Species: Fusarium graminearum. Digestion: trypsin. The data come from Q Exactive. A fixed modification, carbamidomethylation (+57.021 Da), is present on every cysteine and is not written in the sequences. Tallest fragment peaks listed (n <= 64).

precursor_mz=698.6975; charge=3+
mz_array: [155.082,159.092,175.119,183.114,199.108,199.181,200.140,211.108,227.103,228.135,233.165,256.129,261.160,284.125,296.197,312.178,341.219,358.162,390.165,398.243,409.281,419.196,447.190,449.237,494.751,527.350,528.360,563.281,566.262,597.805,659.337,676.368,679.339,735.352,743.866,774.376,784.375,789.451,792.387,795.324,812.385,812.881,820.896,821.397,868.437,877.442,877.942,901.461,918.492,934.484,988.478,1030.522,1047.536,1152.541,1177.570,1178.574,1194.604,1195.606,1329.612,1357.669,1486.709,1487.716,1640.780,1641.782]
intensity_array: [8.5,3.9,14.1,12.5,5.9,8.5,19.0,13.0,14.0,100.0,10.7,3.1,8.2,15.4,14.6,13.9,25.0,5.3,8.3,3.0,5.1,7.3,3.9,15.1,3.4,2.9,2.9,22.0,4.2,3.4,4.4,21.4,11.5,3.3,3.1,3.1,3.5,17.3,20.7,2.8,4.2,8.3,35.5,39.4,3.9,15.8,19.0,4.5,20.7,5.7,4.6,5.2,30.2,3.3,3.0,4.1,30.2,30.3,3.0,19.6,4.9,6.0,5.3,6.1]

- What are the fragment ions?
  y1 +R (175.119), y2 +H (312.178), y3 +H (449.237), y4 +N (563.281), y5 +L (676.368), y6 +L (789.451), y7 +E (918.492), y9 +FE (1194.604), y9^2+ (597.805), y10 +Y (1357.669), y10^2+ (679.339), y11 +E (1486.709), y11^2+ (743.866), y12^2+ +P (792.387), y13 +G (1640.780), y13^2+ (820.896), y14^2+ +L (877.442), b2 +IN (228.135), b3 +I (341.219), y5-NH3 (659.337), y7-NH3 (901.461), y9-NH3 (1177.570), y11-NH3^2+ (735.352), y13-NH3^2+ (812.385), y14-H2O^2+ (868.437), b2-NH3 (211.108), b9-NH3 (1030.522), a2 (200.140), int. GP (155.082), int. PE-CO (199.108), int. PE (227.103), int. GPE (284.125), int. PEY (390.165), int. NILG (398.243), int. GPEY (447.190), int. PEYFEE (795.324), y13^2+ isotope (821.397), y14^2+ isotope (877.942), y9-NH3 isotope (1178.574), y9 isotope (1195.606), y11 isotope (1487.716), y13 isotope (1641.782)

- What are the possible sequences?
  INILGPEYFEELLNHHR (almost certain)

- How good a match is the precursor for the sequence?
  The computed m/z is 698.6971; the error is therefore +0.6 ppm.